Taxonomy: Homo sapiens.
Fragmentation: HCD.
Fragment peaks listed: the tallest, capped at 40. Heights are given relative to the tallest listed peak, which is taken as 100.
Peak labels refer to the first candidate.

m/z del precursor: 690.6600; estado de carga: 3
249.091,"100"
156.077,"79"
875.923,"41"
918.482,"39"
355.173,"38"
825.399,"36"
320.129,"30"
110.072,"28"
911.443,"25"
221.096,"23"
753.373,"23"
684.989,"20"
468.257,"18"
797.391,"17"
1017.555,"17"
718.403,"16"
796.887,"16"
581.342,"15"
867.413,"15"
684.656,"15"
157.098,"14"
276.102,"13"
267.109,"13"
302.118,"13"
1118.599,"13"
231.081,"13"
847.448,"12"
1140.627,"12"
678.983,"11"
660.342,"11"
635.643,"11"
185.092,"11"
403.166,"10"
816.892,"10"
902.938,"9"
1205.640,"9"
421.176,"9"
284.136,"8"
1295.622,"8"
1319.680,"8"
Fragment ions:
- 156.077: y(1)
- 284.136: y(2)
- 355.173: y(3)
- 468.257: y(4)
- 581.342: y(5)
- 718.403: y(6)
- 847.448: y(7)
- 918.482: y(8)
- 1017.555: y(9)
- 1118.599: y(10)
- 1205.640: y(11)
- 1319.680: y(12)
- 660.342: y(12)++
- 753.373: y(14)++
- 796.887: y(15)++
- 825.399: y(16)++
- 875.923: y(17)++
- 911.443: y(18)++
- 249.091: b(2)
- 320.129: b(3)
- 421.176: b(4)
- 267.109: y(2)-NH3
- 816.892: y(16)-NH3++
- 867.413: y(17)-NH3++
- 185.092: b(2)-CH4SO
- 231.081: b(2)-H2O
- 302.118: b(3)-H2O
- 403.166: b(4)-H2O
- 221.096: a(2)
- 684.656: p-H2O+++
- 684.989: p-NH3+++
- 110.072: Imm-H
- 797.391: y(15)++ iso1
Best hit: M[Oxidation]TATGSGENSTVAEHLIAQH
Match probability: 0.90
Mods: oxidation on M1
Calculated mass: 2068.9484 Da
Mass error: +4.7 ppm
Bonds covered: 17 of 19
Protein's organism: Homo sapiens